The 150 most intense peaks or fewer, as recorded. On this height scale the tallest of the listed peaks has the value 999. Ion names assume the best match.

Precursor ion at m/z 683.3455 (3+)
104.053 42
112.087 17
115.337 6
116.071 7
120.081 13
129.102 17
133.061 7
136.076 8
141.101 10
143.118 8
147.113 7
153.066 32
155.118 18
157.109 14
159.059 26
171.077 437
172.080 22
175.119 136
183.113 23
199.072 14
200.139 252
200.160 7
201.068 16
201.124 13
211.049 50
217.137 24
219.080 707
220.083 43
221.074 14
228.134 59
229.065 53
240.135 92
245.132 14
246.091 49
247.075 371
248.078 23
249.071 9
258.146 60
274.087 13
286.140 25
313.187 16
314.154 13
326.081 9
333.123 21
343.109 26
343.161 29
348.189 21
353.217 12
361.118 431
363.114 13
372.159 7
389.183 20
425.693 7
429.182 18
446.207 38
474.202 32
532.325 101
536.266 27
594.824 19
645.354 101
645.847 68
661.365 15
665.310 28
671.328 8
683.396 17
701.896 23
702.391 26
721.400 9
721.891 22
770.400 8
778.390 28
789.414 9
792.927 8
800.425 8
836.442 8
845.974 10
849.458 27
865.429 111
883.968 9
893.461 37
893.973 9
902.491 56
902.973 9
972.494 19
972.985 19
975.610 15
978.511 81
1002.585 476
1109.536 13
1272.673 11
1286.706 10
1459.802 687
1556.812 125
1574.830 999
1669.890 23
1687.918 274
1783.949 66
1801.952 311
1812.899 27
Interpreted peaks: 175.119 y1, 532.325 y4, 661.365 y5, 1002.585 y8, 594.824 y10^2, 645.354 y11^2, 701.896 y12^2, 1459.802 y13, 1574.830 y14, 1687.918 y15, 1801.952 y16, 247.075 b2, 361.118 b3, 474.202 b4, 157.109 y1-18, 1272.673 y11-17, 721.400 y13-18^2, 721.891 y13-17^2, 1556.812 y14-18, 1669.890 y15-18, 1783.949 y16-18, 229.065 b2-18, 343.109 b3-18, 219.080 a2, 333.123 a3, 446.207 a4, 200.139 int(NI-28), 228.134 int(NI), 246.091 int(MN), 286.140 int(IDG), 343.161 int(NID), 104.053 imm M, 112.087 imm R-17, 120.081 imm F, 220.083 a2 13C, 248.078 b2 13C
Interpretation: DMNIDGITADGKREPIFR (prob. 99%)
PTMs: none | Calculated monoisotopic mass: 2047.0157 Da | Intensity explained: 76% | Backbone bonds with an ion: 11 of 17 | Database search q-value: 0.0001 | Protein's organism: Bacillus subtilis | Observed mass: 2047.015 Da | Order not fixed by the main ion series: D1-M2, A9-D10, G11-R13, P15-F17

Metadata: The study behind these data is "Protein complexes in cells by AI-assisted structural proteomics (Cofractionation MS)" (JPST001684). Sample: Bacillus subtilis subsp. subtilis str. 168. The sample: strain: 168. Digestion enzyme: trypsin. MS used: Q Exactive.